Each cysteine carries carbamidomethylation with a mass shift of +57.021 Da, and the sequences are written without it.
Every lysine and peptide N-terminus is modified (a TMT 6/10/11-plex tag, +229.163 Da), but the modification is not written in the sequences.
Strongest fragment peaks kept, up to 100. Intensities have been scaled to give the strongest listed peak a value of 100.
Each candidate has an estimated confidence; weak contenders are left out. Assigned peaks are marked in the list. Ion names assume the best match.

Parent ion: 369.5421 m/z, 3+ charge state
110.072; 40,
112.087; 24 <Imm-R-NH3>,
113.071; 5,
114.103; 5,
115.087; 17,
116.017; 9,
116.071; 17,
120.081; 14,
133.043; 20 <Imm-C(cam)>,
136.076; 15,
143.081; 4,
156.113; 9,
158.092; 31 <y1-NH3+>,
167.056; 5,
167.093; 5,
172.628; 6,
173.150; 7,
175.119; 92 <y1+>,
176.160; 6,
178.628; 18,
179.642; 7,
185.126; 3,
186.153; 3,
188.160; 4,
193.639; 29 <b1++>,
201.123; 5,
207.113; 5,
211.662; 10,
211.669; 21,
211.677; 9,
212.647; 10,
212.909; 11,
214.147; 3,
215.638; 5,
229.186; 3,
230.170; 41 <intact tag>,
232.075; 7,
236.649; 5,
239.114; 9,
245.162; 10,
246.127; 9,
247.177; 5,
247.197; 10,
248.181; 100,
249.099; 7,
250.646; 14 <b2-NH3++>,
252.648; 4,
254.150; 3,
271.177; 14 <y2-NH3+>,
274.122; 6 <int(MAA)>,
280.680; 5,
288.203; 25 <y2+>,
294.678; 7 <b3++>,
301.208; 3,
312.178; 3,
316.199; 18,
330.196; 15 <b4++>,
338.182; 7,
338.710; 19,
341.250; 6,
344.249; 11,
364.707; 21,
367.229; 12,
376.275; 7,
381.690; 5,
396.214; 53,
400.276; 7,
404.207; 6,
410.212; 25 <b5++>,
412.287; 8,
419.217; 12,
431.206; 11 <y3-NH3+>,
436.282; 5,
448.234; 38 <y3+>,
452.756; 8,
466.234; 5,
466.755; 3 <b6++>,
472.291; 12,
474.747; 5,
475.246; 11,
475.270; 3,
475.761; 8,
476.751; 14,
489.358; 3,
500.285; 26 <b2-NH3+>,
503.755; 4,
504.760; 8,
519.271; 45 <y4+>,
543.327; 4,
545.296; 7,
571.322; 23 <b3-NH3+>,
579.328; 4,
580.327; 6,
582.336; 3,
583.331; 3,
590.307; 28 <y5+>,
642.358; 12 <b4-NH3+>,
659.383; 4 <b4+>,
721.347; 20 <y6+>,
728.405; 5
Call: RMAACLR
Assignment confidence: almost certain
Modifications: only the fixed ones | Formula: C42[13C]4H84N15[15N]O11S2 | Precursor error: -0.6 ppm | Cleavages seen: 6 of 6 | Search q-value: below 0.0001 | Residues whose order the peaks leave open: none

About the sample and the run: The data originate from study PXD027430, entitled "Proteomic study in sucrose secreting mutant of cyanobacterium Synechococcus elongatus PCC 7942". The sample derives from Synechococcus elongatus PCC 7942 = FACHB-805. Sample details: strain: PCC 7942. The digest was prepared with trypsin. Mass spectrometer: Q Exactive HF.